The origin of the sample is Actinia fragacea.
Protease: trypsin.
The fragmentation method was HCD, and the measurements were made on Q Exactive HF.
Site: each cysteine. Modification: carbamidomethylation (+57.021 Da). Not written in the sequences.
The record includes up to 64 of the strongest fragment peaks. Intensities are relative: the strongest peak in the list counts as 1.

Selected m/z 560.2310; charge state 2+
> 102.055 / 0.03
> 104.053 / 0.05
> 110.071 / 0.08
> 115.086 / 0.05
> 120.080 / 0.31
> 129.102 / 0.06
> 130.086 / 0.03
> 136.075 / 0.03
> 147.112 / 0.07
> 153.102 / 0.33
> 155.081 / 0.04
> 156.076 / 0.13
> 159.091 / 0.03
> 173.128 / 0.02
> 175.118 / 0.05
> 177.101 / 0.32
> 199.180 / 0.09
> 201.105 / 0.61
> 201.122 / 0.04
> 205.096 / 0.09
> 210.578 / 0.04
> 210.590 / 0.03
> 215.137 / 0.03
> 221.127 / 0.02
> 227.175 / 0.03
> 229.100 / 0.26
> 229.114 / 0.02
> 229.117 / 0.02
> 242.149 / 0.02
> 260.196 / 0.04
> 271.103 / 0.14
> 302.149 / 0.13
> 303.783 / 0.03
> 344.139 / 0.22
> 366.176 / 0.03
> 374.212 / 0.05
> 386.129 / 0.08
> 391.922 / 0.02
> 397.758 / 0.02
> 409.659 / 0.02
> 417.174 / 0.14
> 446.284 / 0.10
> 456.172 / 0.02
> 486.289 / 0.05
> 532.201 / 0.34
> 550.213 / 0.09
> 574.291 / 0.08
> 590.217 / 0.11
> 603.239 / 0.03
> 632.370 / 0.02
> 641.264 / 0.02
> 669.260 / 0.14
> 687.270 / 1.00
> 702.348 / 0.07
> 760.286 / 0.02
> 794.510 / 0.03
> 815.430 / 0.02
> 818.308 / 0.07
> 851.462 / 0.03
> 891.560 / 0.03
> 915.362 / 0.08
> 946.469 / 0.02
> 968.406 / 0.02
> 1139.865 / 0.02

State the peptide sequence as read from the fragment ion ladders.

The precursor at m/z 560.2310 with charge 2+ has a neutral mass of 1118.447 Da.

Here is the y series, read from the C-terminus and starting from water plus a proton (19.018):
y1 156.076: +137.058 = H
y2 271.103: +115.027 = D
y3 386.129: +115.026 = D
y5 590.217: +204.088 = a gap, perhaps F + G
y6 687.270: +97.053 = P
y7 818.308: +131.038 = M
y8 915.362: +97.054 = P
Last y ion to whole peptide (MH+): 204.09 = a gap, perhaps F + G

The b-ion series, read from the N-terminus, with a start of 1.007 (one proton):
b2 205.096: +204.089 = a gap, perhaps F + G
b3 302.149: +97.053 = P

Putting the steps together: [204.089]PMP[204.088]DDH. This is not a full sequence.

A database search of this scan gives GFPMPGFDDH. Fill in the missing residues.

GF weighs 204.090, for the gap of 204.089.
GF weighs 204.090, for the gap of 204.088.
Calculated mass 1118.449 Da; observed 1118.447 Da.

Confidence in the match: confident
Marked peaks: y1 156.076, y2 271.103, y3 386.129, y5 590.217, y6 687.270, y6²⁺ 344.139, y7 818.308, y7²⁺ 409.659, y8 915.362, b2 205.096, b3 302.149, y6-H2O 669.260, a2 177.101, internal-PG 155.081, internal-PM-CO 201.105, internal-PM 229.100, internal-PGFD 417.174, internal-PGFDD 532.201, immonium M 104.053, immonium H 110.071, immonium F 120.080